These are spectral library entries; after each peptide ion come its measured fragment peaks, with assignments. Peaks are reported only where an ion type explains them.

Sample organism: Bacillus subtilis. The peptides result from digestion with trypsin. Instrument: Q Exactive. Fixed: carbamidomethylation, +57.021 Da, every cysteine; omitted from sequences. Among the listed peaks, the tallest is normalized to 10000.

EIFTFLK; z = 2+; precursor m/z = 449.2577
> 120.081 , 10000 [F immonium]
> 129.102 , 1959 [y1-H2O]
> 130.086 , 1104 [y1-NH3]
> 147.113 , 2954 [y1]
> 215.139 , 4500 [a2]
> 221.127 , 1038 [FT-CO internal]
> 225.123 , 471 [b2-H2O]
> 231.113 , 667 [FT-H2O internal]
> 243.134 , 356 [b2]
> 249.122 , 1600 [FT internal]
> 260.198 , 2274 [y2]
> 328.189 , 813 [y5^2]
> 372.193 , 320 [b3-H2O]
> 378.183 , 1355 [FTF-H2O internal]
> 396.193 , 831 [FTF internal]
> 407.267 , 2250 [y3]
> 473.234 , 433 [b4-H2O]
> 508.312 , 4221 [y4]
> 637.368 , 421 [y5-H2O]
> 655.386 , 4490 [y5]
Confidence: 98%

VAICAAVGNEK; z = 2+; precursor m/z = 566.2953
> 102.055 , 542 [E immonium]
> 129.102 , 5366 [y1-H2O]
> 130.086 , 631 [y1-NH3]
> 133.043 , 652 [C(cam) immonium]
> 143.117 , 4678 [a2]
> 147.113 , 2345 [y1]
> 157.134 , 2041 [AI-CO internal]
> 171.113 , 7544 [b2]
> 185.127 , 1516 [AI internal]
> 274.122 , 1964 [IC internal]
> 284.199 , 1190 [b3]
> 303.113 , 1110 [CAA internal]
> 390.196 , 684 [y3]
> 424.700 , 2401 [y8^2]
> 430.193 , 523 [y4-NH3]
> 447.220 , 4153 [y4]
> 481.244 , 465 [y9^2]
> 481.745 , 525 [y9^2 isotope]
> 546.286 , 2739 [y5]
> 617.321 , 4705 [y6]
> 688.365 , 8267 [y7]
> 831.377 , 728 [y8-NH3]
> 848.396 , 10000 [y8]
> 856.442 , 641 [b9]
> 961.484 , 3838 [y9]
> 1032.517 , 1471 [y10]
Confidence: 99%

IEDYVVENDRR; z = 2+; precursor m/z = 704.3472
> 136.075 , 3582 [Y immonium]
> 175.119 , 6454 [y1]
> 215.138 , 2442 [a2]
> 243.134 , 2725 [b2]
> 331.218 , 10000 [y2]
> 358.163 , 4054 [b3]
> 521.216 , 1563 [b4]
> 525.774 , 8089 [y8^2]
> 647.797 , 1392 [y10^2]
> 695.823 , 2592 [precursor-NH3^2]
> 771.370 , 2570 [y6-NH3]
> 788.392 , 1096 [y6]
Confidence: 99%

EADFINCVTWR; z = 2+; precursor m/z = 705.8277
> 102.055 , 982 [a1]
> 120.081 , 7569 [F immonium]
> 159.091 , 1962 [W immonium]
> 173.091 , 2128 [a2]
> 175.118 , 3437 [y1]
> 183.075 , 1331 [b2-H2O]
> 298.105 , 2423 [b3-H2O]
> 316.111 , 2058 [b3]
> 361.196 , 926 [y2]
> 435.185 , 1467 [a4]
> 445.169 , 1344 [b4-H2O]
> 462.247 , 2647 [y3]
> 463.181 , 599 [b4]
> 539.260 , 1325 [y8-H2O^2]
> 561.318 , 1454 [y4]
> 721.350 , 2494 [y5]
> 835.372 , 10000 [y6]
> 948.459 , 4732 [y7]
> 1095.526 , 1588 [y8]
> 1210.567 , 2078 [y9]
Confidence: 99%